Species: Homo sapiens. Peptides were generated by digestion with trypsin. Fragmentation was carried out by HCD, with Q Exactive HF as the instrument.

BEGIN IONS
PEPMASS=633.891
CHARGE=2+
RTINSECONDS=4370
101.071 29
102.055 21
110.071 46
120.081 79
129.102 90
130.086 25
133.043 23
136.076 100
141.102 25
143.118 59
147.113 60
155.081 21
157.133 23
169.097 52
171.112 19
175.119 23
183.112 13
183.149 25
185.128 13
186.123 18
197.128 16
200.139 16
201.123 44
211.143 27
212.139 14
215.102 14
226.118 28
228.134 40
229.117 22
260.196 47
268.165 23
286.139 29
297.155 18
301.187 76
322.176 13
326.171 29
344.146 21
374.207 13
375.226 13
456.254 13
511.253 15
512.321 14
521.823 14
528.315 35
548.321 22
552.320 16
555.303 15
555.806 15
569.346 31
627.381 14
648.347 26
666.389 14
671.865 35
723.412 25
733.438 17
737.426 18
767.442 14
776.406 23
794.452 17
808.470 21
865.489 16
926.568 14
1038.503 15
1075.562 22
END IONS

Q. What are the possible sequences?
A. [+57.0215]-LGLSLVVPGGGIK
Conf.: good, 85%
Also possible: none

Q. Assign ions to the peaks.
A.
y_1-H2O: 129.10
y_1-NH3: 130.09
a_1: 143.12
y_1: 147.11
b_1: 171.11
a_2: 200.14
b_2: 228.13
y_2: 260.20
y_6: 528.32
y_7: 627.38
y_10: 926.57